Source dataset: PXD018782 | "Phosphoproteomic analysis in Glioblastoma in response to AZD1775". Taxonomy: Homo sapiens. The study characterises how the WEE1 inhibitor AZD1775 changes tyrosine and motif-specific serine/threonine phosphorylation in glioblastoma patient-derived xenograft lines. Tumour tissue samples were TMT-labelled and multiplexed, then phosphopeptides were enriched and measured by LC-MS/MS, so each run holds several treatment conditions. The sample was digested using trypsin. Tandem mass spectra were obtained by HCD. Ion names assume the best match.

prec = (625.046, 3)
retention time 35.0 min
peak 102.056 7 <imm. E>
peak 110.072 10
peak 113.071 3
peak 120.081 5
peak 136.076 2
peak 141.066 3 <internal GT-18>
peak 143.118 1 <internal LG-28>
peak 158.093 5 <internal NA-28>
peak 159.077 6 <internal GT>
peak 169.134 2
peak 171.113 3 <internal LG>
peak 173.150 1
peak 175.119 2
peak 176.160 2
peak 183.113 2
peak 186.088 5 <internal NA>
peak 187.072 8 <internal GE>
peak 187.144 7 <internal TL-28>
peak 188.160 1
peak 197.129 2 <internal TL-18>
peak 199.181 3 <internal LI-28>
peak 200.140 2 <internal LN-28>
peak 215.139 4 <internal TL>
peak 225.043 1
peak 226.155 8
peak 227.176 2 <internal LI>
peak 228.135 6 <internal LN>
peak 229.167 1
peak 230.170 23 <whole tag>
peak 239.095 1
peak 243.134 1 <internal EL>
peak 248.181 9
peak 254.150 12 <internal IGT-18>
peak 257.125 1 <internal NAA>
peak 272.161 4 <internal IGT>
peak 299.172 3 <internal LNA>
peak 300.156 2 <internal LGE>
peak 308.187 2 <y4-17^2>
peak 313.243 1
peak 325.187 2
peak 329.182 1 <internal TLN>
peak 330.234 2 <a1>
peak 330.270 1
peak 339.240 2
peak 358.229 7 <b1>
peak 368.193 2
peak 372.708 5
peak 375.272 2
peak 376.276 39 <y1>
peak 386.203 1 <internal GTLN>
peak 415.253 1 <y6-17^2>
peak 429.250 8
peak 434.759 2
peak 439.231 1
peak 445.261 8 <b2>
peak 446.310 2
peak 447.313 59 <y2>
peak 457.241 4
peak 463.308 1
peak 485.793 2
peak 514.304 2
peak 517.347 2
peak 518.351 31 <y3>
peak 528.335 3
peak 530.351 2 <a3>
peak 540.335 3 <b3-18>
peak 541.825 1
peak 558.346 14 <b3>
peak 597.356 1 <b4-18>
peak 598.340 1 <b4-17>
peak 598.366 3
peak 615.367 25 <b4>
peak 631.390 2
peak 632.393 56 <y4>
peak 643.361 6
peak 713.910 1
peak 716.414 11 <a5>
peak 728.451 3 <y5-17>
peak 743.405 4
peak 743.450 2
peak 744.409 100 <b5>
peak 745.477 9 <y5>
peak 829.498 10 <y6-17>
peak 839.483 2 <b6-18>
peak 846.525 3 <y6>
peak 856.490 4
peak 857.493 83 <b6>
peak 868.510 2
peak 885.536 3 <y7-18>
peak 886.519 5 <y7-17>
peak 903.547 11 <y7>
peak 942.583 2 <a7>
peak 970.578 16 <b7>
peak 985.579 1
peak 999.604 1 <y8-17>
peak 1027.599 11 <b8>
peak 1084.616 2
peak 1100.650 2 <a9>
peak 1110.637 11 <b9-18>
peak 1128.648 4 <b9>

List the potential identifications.
[TMT6plex]-QSLGELIGTLNAAK[TMT6plex]
Conf.: 99%

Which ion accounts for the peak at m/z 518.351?
The ion at m/z 518.351 is y3, corresponding to the last 3 residues (AAK), charge 1+.

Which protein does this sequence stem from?
Triosephosphate isomerase (TPI1, P60174), residues 20 to 33.

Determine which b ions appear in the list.
b1, b2, b3, b4, b5, b6, b7, b8 and b9.